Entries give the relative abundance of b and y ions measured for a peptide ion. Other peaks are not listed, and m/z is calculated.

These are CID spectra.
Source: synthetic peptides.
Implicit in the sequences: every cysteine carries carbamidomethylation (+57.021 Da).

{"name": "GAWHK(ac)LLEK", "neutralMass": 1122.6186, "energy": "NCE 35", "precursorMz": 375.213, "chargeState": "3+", "mz": [129.066,276.155,368.200,389.239,405.248,424.742,489.264,498.287], "height": [50,10,60,70,40,20,10,999], "ann": ["b2","y2","b6^2","y3","y6^2","b7^2","b8^2","y7^2"]}

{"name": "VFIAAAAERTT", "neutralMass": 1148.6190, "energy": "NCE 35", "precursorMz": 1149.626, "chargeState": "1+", "mz": [360.228,377.214,431.265,502.302,506.257,573.340,577.294,644.377,648.331,719.368,773.419,790.405,903.489,929.520,1030.568,1050.558], "height": [40,180,40,90,20,190,40,130,60,70,170,70,70,999,619,30], "ann": ["b3","y3","b4","b5","y4","b6","y5","b7","y6","y7","b8","y8","y9","b9","b10","y10"]}

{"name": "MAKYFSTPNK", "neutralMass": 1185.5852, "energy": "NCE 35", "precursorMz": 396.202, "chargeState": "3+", "mz": [179.608,203.085,230.132,261.156,321.159,347.182,358.208,364.675,415.199,459.256,492.761,494.243,520.747,528.280,546.288,641.312,856.420], "height": [38,38,38,19,77,19,365,77,58,115,327,38,38,999,135,38,38], "ann": ["y3^2","b2","y4^2","y2","b5^2","y6^2","y3","b6^2","b7^2","y4","y8^2","b4","b9^2","y9^2","y5","b5","y7"]}

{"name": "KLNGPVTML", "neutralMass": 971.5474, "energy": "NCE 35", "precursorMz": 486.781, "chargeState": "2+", "mz": [242.186,263.142,355.713,356.229,364.190,413.251,421.234,463.258,510.303,560.311,609.372,617.333,710.420,731.376,841.460,844.460], "height": [100,270,270,200,270,100,410,150,10,50,509,140,609,200,999,30], "ann": ["b2","y2","b7^2","b3","y3","b4","b8^2","y4","b5","y5","b6","y6","b7","y7","b8","y8"]}

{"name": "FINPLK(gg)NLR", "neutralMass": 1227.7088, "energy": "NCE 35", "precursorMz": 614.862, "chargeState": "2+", "mz": [175.119,261.160,288.203,375.203,379.238,402.246,427.764,472.255,484.785,541.327,585.340,644.384,757.468,827.477,854.521,941.520,968.564,1054.604], "height": [10,170,30,260,50,160,270,10,999,50,20,130,50,40,959,10,410,40], "ann": ["y1","b2","y2","b3","y5^2","y3","y6^2","b4","y7^2","y8^2","b5","y4","y5","b6","y6","b7","y7","b8"]}

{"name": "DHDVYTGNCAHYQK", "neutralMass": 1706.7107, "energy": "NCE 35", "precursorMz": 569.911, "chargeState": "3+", "mz": [253.093,275.171,288.150,323.669,368.120,394.664,403.684,438.235,451.686,460.706,467.188,489.217,531.701,539.740,575.294,621.272,630.252,635.749,646.331,670.806,717.281,728.320,731.299,781.310,788.321,796.849,806.361,902.364,920.404,977.426,1078.474], "height": [404,85,106,42,234,85,85,234,319,191,255,191,999,680,21,383,42,128,149,383,85,765,85,383,42,42,106,106,64,64,42], "ann": ["b2","y2","y4^2","y5^2","b3","b7^2","y6^2","y3","b8^2","y7^2","b4","y8^2","b9^2","y9^2","y4","y10^2","b5","b11^2","y5","y11^2","b12^2","y12^2","b6","b13^2","b7","y13^2","y6","b8","y7","y8","y9"]}

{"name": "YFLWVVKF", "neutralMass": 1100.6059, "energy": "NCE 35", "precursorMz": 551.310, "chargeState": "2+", "mz": [166.086,246.663,294.181,311.139,393.250,396.244,424.223,468.771,469.779,492.318,610.302,678.397,709.371,791.481,808.439,936.534,938.550], "height": [508,17,356,423,356,85,220,999,898,186,135,220,237,254,525,626,322], "ann": ["y1","y4^2","y2","b2","y3","y6^2","b3","b7^2","y7^2","y4","b4","y5","b5","y6","b6","b7","y7"]}

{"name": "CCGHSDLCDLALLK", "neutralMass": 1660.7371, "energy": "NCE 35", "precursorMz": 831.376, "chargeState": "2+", "mz": [260.197,321.069,373.281,378.090,444.318,473.276,515.149,553.178,557.402,574.305,602.181,609.720,642.834,645.239,671.345,672.429,701.781,717.208,751.361,758.323,945.544,990.323,1060.571,1105.350,1147.603,1218.434,1284.662,1289.471,1341.683,1402.555,1515.639], "height": [162,81,216,108,189,162,216,216,675,81,243,297,216,729,162,135,351,270,162,216,756,108,675,486,999,189,216,432,297,405,621], "ann": ["y2","b2","y3","b3","y4","y8^2","b4","b9^2","y5","y10^2","b5","b10^2","y11^2","b11^2","y12^2","y6","b12^2","b6","y13^2","b13^2","y8","b8","y9","b9","y10","b10","y11","b11","y12","b12","b13"]}

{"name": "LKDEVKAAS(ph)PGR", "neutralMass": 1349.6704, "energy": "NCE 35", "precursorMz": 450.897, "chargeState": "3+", "mz": [175.119,242.186,319.637,329.193,357.213,383.684,392.732,428.250,433.218,486.256,496.192,497.740,555.253,567.229,585.324,619.300,638.266,713.419,766.361], "height": [20,100,40,320,50,80,20,60,230,50,40,50,999,40,40,110,70,30,10], "ann": ["y1","b2","y6^2","y3","b3","y7^2","b7^2","b8^2","y8^2","b4","y4","y9^2","y10^2","y5","b5","y11^2","y6","b6","y7"]}

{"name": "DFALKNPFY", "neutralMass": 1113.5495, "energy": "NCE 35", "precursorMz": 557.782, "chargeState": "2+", "mz": [182.081,263.103,329.150,334.140,334.674,393.711,426.202,447.224,467.245,540.245,575.319,668.340,689.362,781.424,786.414,852.461,933.483], "height": [406,531,156,718,62,343,312,531,874,375,62,999,343,624,62,780,968], "ann": ["y1","b2","y2","b3","y5^2","b7^2","y3","b4","b8^2","y4","b5","y5","b6","y6","b7","y7","b8"]}